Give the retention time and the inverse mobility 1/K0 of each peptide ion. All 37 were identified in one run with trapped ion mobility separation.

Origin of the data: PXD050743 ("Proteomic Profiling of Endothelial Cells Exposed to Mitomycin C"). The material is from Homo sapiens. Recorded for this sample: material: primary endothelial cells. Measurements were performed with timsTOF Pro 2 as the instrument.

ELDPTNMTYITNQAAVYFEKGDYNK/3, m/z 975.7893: 54.2 min, 1/K0 1.116
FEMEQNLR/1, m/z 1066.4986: 24.6 min, 1/K0 1.137
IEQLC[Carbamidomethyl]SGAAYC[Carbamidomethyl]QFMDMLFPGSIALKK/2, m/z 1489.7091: 61.6 min, 1/K0 1.480
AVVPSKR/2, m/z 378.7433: 6.1 min, 1/K0 0.761
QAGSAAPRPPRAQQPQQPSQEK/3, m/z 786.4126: 11.5 min, 1/K0 0.943
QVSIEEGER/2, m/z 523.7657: 10.4 min, 1/K0 0.872
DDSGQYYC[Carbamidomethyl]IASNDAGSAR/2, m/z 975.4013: 20.0 min, 1/K0 1.117
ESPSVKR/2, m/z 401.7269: 6.5 min, 1/K0 0.784
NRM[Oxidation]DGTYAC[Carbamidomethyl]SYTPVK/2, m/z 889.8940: 13.3 min, 1/K0 1.088
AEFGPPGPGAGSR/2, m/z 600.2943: 15.7 min, 1/K0 0.906
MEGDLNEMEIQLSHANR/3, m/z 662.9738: 34.2 min, 1/K0 0.927
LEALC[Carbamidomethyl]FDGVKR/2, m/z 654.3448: 27.0 min, 1/K0 0.958
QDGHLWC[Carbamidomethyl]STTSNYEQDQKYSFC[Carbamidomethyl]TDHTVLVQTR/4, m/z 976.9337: 33.3 min, 1/K0 1.104
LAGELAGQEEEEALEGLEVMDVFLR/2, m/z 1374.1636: 63.6 min, 1/K0 1.371
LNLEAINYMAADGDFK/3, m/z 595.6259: 51.3 min, 1/K0 0.878
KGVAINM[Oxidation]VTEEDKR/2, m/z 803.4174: 10.5 min, 1/K0 1.060
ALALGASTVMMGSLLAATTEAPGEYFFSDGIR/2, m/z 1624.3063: 63.9 min, 1/K0 1.437
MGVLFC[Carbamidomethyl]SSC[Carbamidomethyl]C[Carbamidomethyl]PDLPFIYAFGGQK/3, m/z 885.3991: 61.7 min, 1/K0 1.092
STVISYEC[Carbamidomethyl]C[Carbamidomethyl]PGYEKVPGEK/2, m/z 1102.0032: 23.7 min, 1/K0 1.232
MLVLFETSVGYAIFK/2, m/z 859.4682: 61.8 min, 1/K0 1.208
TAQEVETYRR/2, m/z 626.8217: 7.5 min, 1/K0 0.953
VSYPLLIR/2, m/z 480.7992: 38.3 min, 1/K0 0.832
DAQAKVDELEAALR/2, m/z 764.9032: 34.7 min, 1/K0 1.067
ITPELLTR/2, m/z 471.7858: 25.9 min, 1/K0 0.831
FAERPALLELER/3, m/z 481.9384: 33.8 min, 1/K0 0.802
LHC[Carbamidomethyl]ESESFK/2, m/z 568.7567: 8.0 min, 1/K0 0.922
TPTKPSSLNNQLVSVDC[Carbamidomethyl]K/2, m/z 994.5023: 20.9 min, 1/K0 1.183
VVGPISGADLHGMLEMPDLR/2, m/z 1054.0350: 53.7 min, 1/K0 1.270
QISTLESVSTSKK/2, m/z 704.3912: 13.7 min, 1/K0 1.031
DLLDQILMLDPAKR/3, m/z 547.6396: 61.4 min, 1/K0 0.845
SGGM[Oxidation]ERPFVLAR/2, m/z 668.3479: 19.4 min, 1/K0 0.974
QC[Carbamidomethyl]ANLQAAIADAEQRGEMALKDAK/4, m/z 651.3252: 49.8 min, 1/K0 0.912
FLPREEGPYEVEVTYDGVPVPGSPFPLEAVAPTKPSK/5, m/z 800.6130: 55.3 min, 1/K0 1.056
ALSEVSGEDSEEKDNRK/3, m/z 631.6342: 7.4 min, 1/K0 0.886
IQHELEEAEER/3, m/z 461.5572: 10.1 min, 1/K0 0.769
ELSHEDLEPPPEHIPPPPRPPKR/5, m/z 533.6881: 22.6 min, 1/K0 0.892
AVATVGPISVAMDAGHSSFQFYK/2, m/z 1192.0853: 52.3 min, 1/K0 1.459